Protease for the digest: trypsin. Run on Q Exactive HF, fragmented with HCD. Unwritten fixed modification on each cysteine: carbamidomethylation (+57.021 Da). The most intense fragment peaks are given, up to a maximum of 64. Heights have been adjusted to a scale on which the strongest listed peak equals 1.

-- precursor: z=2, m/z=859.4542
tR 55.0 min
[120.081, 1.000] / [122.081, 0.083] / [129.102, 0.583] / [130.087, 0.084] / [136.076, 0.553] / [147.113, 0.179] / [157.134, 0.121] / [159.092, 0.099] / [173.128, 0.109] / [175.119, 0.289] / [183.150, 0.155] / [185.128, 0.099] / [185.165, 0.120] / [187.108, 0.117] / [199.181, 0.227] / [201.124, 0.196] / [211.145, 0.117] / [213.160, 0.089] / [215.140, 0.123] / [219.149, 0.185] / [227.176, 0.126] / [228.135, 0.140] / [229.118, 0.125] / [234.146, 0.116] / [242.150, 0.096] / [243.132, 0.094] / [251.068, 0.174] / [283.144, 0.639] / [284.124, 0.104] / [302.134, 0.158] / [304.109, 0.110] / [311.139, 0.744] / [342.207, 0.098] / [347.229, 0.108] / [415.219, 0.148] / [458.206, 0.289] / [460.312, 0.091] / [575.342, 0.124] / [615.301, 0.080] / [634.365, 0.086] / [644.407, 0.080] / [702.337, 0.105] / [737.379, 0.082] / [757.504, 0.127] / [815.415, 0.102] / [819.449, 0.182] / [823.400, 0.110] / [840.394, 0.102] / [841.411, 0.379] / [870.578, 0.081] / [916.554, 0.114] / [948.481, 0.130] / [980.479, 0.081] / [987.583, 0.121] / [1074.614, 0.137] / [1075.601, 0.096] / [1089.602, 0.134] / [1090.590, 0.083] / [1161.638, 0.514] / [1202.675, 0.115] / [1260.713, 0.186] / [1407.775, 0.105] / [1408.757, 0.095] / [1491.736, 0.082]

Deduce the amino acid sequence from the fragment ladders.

The precursor at m/z 859.4542 with charge 2+ has a neutral mass of 1716.894 Da.

y ions: C-terminus first, starting mass water plus a proton (19.018):
y1 147.113: +128.095 = K
y2 234.146: +87.033 = S
y3 347.229: +113.083 = L/I
y4 460.312: +113.083 = L/I
y5 575.342: +115.030 = D
y 987.583: +412.241 = unidentified residues
y 1074.614: +87.031 = S
y 1161.638: +87.024 = S
y 1260.713: +99.075 = V
y 1407.775: +147.062 = F
From the last y ion up to MH+: 310.13 = a gap that could be F + Y

In the b series, reading runs from the N-terminus and begins at a proton (1.007):
b2 311.139: +310.132 = a gap that could be F + Y
b3 458.206: +147.067 = F

These steps get as far as [gap 310.132]FVSS[gap 412.241]DLLSK, leaving the gaps open. Read L as L or I.

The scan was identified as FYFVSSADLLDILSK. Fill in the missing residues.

Gap 310.132 -> FY (310.132)
Gap 412.241 -> ADLL (412.232)
Its calculated mass is 1716.897 Da, and the precursor gives 1716.894.

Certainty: secure
Peak assignments: imm F (120.081) | y1-H2O (129.102) | y1-NH3 (130.087) | imm Y (136.076) | y1 (147.113) | internal LS-CO (173.128) | internal VS (187.108) | internal LL-CO (199.181) | internal LS (201.124) | internal LL (227.176) | internal DL (229.118) | y2 (234.146) | a2 (283.144) | b2 (311.139) | y3 (347.229) | b3 (458.206) | y4 (460.312) | y5 (575.342) | y9 (987.583) | y10 (1074.614) | y11 (1161.638) | y12 (1260.713) | y13 (1407.775)